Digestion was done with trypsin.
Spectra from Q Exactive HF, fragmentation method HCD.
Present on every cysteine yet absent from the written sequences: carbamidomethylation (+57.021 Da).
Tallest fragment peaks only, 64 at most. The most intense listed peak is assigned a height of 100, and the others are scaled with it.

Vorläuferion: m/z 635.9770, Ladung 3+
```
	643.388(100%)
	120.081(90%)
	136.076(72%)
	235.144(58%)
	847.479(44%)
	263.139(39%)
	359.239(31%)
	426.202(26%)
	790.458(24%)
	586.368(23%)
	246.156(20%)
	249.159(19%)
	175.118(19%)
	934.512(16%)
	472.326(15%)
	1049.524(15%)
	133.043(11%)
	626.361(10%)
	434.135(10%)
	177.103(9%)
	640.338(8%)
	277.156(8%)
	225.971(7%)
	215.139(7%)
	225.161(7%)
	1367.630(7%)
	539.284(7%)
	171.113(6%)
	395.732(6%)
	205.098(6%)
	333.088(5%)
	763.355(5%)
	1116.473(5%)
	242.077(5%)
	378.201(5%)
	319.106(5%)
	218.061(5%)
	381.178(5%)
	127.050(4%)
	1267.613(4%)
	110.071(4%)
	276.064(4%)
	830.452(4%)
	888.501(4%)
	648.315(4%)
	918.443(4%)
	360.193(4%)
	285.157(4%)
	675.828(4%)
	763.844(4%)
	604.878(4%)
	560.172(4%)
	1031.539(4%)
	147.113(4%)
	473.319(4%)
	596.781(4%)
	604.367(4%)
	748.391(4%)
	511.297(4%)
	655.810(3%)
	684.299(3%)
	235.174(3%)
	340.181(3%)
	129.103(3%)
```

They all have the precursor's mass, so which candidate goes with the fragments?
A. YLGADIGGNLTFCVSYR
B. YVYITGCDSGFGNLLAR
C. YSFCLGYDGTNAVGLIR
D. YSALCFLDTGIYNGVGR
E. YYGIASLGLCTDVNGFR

B, peptide YVYITGCDSGFGNLLAR.

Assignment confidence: 99%
Peak annotations:
* 643.388 = y6
* 120.081 = immonium F
* 136.076 = immonium Y
* 235.144 = a2
* 847.479 = y8
* 263.139 = b2
* 359.239 = y3
* 426.202 = b3
* 790.458 = y7
* 586.368 = y5
* 246.156 = y2
* 249.159 = YI-CO internal
* 175.118 = y1
* 934.512 = y9
* 472.326 = y4
* 1049.524 = y10
* 133.043 = immonium C(cam)
* 626.361 = y6-NH3
* 434.135 = TGCD internal
* 177.103 = GF-CO internal
* 640.338 = b5
* 277.156 = YI internal
* 215.139 = IT internal
* 1367.630 = y13
* 539.284 = b4
* 395.732 = y7++
* 205.098 = GF internal
* 333.088 = GCD internal
* 1116.473 = b10
* 378.201 = YIT internal
* 319.106 = TGC internal
* 218.061 = GC internal
* 276.064 = CD internal
* 830.452 = y8-NH3
* 360.193 = YIT-H2O internal
* 285.157 = GNL internal
* 1031.539 = y10-H2O
* 596.781 = y11-NH3++